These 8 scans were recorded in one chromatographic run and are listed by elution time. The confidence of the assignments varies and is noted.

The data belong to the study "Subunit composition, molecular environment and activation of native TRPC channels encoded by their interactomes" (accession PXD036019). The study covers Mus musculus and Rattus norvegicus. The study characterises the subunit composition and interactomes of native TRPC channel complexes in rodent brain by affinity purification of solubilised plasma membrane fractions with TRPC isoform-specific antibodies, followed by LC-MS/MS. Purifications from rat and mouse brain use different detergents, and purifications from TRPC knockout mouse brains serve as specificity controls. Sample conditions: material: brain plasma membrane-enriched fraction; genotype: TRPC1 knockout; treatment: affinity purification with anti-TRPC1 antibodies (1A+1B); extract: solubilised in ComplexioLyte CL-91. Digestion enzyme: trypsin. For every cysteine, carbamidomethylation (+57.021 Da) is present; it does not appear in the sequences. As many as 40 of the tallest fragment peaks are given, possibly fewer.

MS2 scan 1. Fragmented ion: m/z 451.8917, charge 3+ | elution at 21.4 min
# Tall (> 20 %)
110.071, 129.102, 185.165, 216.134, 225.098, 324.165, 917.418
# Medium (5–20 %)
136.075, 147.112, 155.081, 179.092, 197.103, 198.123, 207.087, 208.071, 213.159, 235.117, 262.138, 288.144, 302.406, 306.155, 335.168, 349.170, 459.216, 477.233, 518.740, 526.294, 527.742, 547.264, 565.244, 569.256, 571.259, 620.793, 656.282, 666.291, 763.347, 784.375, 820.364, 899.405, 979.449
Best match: IVSHPGPTSESKD [very high]
Backbone bonds with an ion: 10 of 12
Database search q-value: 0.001
What each peak is: 110.071 imm H, 155.081 PG internal, 185.165 a2, 197.103 SH-CO internal, 198.123 SK-H2O internal, 207.087 SH-H2O internal, 213.159 b2, 216.134 SK internal, 225.098 SH internal, 235.117 HP internal, 262.138 y2, 306.155 VSH-H2O internal, 324.165 VSH internal, 349.170 y3, 459.216 y9(2+), 518.740 y10-H2O(2+), 527.742 y10(2+), 565.244 y5, 569.256 PGPTSE internal, 571.259 y11(2+), 620.793 y12(2+), 666.291 y6, 763.347 y7, 820.364 y8, 899.405 y9-H2O, 917.418 y9

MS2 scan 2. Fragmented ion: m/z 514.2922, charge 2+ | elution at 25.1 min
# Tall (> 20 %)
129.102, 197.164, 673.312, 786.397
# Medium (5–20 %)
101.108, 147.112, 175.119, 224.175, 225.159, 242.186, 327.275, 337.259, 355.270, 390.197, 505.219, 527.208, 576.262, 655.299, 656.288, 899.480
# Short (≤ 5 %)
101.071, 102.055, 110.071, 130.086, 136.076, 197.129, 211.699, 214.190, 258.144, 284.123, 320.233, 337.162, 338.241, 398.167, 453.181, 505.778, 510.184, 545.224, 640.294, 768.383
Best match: KLIPADNEK [very high]
Backbone bonds with an ion: 7 of 8
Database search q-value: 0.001
What each peak is: 101.108 a1, 102.055 imm E, 129.102 y1-H2O, 130.086 y1-NH3, 147.112 y1, 214.190 a2, 224.175 b2-H2O, 225.159 b2-NH3, 242.186 b2, 258.144 y2-H2O, 284.123 PAD internal, 327.275 a3, 337.162 y6(2+), 337.259 b3-H2O, 338.241 b3-NH3, 355.270 b3, 390.197 y3, 398.167 PADN internal, 505.219 y4, 505.778 prec-NH3(2+), 527.208 PADNE internal, 576.262 y5, 655.299 y6-H2O, 656.288 y6-NH3, 673.312 y6, 768.383 y7-H2O, 786.397 y7, 899.480 y8

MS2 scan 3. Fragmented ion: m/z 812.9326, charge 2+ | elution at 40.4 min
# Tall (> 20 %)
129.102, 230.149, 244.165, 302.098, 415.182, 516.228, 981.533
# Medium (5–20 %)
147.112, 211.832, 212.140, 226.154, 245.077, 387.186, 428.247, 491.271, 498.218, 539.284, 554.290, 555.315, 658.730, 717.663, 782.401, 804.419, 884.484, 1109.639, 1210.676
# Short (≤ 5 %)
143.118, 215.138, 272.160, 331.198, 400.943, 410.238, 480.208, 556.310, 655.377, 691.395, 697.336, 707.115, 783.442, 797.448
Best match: (fo)-SEGITKPSLQQPSPK [high]
Backbone bonds with an ion: 12 of 14
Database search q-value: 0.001
What each peak is: 129.102 y1-H2O, 147.112 y1, 212.140 TK-H2O internal, 215.138 IT internal, 226.154 y2-H2O, 230.149 TK internal, 244.165 y2, 245.077 b2, 272.160 GIT internal, 302.098 b3, 331.198 y3, 387.186 a4, 410.238 y4-H2O, 415.182 b4, 428.247 y4, 491.271 y9(2+), 498.218 b5-H2O, 516.228 b5, 539.284 y5-NH3, 554.290 PSLQQ internal, 555.315 y10(2+), 556.310 y5, 797.448 y7, 804.419 prec-NH3(2+), 884.484 y8, 981.533 y9, 1109.639 y10, 1210.676 y11

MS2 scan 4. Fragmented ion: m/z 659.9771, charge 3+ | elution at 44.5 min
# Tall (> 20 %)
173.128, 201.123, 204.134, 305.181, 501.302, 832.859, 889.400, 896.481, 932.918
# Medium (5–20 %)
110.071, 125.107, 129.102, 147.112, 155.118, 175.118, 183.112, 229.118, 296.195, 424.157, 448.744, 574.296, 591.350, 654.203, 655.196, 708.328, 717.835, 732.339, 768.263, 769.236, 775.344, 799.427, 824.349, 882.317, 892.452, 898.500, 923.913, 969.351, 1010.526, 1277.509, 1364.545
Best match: LSLDDDGN(deam)HNPPSNPVTGK [high]
Backbone bonds with an ion: 13 of 18
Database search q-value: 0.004
What each peak is: 110.071 imm H, 129.102 y1-H2O, 147.112 y1, 173.128 a2, 183.112 b2-H2O, 201.123 b2, 204.134 y2, 229.118 LD internal, 296.195 b3-H2O, 305.181 y3, 424.157 GN(deam)HN internal, 448.744 y9(2+), 501.302 y5, 574.296 y11(2+), 717.835 y14(2+), 775.344 y15(2+), 799.427 y8, 824.349 y16-NH3(2+), 832.859 y16(2+), 889.400 y17(2+), 896.481 y9, 923.913 y18-H2O(2+), 932.918 y18(2+), 1010.526 y10

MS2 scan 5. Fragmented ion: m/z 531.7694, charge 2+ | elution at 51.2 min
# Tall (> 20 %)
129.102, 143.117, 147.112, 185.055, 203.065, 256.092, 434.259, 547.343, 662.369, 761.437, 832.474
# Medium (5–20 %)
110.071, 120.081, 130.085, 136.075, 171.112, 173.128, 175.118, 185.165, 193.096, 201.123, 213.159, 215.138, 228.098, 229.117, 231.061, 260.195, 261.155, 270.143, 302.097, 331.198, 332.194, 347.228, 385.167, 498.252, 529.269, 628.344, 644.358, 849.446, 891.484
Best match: (fo)-DSAVDLSSLK [moderate]; else DS(fo)AVDLSSLK [very low]
The peaks do not settle the modification site.
What each peak is (top candidate): 129.102 y1-H2O, 130.085 y1-NH3, 143.117 AV-CO internal, 147.112 y1, 171.112 AV internal, 173.128 LS-CO internal, 201.123 LS internal, 203.065 a2, 229.117 DL internal, 231.061 b2, 260.195 y2, 302.097 b3, 347.228 y3, 434.259 y4, 547.343 y5, 644.358 y6-H2O, 662.369 y6, 761.437 y7, 832.474 y8

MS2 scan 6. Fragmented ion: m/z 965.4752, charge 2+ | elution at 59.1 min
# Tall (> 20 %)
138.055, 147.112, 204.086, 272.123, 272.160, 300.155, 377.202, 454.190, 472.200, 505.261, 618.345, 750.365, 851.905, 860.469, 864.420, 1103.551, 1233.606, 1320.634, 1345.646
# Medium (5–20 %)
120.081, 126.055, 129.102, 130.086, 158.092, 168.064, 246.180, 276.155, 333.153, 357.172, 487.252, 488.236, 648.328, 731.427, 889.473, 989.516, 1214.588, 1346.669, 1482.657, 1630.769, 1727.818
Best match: (fo)-TAVGDLNQNEEILQTEK [moderate]; else T(fo)AVGDLNQNEEILQTEK [very low]
The peaks do not settle the modification site.
What each peak is (top candidate): 129.102 y1-H2O, 130.086 y1-NH3, 147.112 y1, 272.123 VGD internal, 272.160 a3, 276.155 y2, 300.155 b3, 357.172 b4, 377.202 y3, 454.190 b5-H2O, 472.200 b5, 487.252 y4-H2O, 488.236 y4-NH3, 505.261 y4, 618.345 y5, 731.427 y6, 860.469 y7, 989.516 y8, 1103.551 y9, 1214.588 y10-NH3, 1345.646 y11, 1346.669 y11+i, 1630.769 y14

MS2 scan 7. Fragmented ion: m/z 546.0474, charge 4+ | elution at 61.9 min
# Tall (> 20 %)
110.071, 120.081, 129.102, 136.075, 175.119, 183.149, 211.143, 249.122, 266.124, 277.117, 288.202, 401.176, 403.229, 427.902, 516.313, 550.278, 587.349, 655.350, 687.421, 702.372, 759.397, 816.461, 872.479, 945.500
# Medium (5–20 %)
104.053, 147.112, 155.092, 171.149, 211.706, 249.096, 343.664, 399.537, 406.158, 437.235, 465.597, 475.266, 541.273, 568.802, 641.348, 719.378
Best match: HQYKEN(deam)GKLPLIGDAIDLR [high]
Backbone bonds with an ion: 13 of 18
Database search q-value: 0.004
What each peak is: 110.071 imm H, 136.075 imm Y, 175.119 y1, 183.149 LP-CO internal, 211.143 LP internal, 249.096 b2-NH3, 266.124 b2, 288.202 y2, 343.664 b5(2+), 399.537 b10(3+), 401.176 b6(2+), 403.229 y3, 437.235 b11(3+), 516.313 y4, 541.273 b9-H2O(2+), 550.278 b9(2+), 587.349 y5, 655.350 b11(2+), 702.372 y6, 759.397 y7, 872.479 y8

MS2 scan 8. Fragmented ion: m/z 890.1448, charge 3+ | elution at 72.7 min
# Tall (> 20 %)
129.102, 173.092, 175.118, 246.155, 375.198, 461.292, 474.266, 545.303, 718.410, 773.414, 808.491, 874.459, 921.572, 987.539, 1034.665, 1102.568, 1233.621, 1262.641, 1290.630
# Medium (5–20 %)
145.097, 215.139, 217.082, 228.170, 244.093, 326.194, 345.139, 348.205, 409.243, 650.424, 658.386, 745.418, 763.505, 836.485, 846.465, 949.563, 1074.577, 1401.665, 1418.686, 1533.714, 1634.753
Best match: TAVKPTPIILTDQGMDLTS(fo)LAVEAR [moderate]; else TAVKPTPIILTDQGMDLT(fo)SLAVEAR [very low]
The peaks do not settle the modification site.
What each peak is (top candidate): 145.097 a2, 173.092 b2, 175.118 y1, 215.139 LT internal, 217.082 TD internal, 228.170 VK internal, 244.093 DQ internal, 246.155 y2, 345.139 TDQ internal, 348.205 b7(2+), 375.198 y3, 409.243 PTPI internal, 461.292 b9(2+), 474.266 y4, 545.303 y5, 658.386 y6, 718.410 b14(2+), 773.414 y7, 808.491 b8, 874.459 y8, 921.572 b9, 987.539 y9, 1034.665 b10, 1102.568 y10, 1233.621 y11, 1290.630 y12, 1401.665 y13-NH3, 1418.686 y13, 1533.714 y14, 1634.753 y15